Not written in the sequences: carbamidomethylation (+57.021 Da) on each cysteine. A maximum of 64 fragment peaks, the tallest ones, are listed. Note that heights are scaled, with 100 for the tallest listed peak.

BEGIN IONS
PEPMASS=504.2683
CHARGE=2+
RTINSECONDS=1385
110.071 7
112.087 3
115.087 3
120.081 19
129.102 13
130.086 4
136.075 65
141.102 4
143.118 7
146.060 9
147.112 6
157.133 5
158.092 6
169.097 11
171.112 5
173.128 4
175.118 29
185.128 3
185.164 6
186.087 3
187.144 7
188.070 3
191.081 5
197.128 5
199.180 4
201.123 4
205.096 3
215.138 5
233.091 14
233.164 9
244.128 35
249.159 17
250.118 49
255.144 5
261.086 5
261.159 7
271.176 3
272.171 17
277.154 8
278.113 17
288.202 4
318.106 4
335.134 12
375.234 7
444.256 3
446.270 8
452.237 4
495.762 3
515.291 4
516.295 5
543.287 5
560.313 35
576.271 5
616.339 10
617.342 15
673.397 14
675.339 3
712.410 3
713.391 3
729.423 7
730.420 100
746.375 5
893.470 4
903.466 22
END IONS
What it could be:
* NYGINSALR (high, 99%)
Intensity explained: 54%
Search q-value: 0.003
Fragment annotation:
730.420 → y7
136.075 → imm Y
250.118 → a2
560.313 → y5
175.118 → y1
278.113 → b2
673.397 → y6
335.134 → b3
446.270 → y4
143.118 → internal GI-CO
158.092 → y1-NH3
261.086 → b2-NH3
543.287 → y5-NH3
157.133 → internal AL-CO
171.112 → internal GI
288.202 → y2
318.106 → b3-NH3
713.391 → y7-NH3
112.087 → imm R-NH3
185.128 → internal AL
271.176 → y2-NH3
712.410 → y7-H2O

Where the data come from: Sample conditions: organism: Homo sapiens; material: ancient dental calculus; protein fraction: insoluble (GuHCl). For digestion, trypsin was used.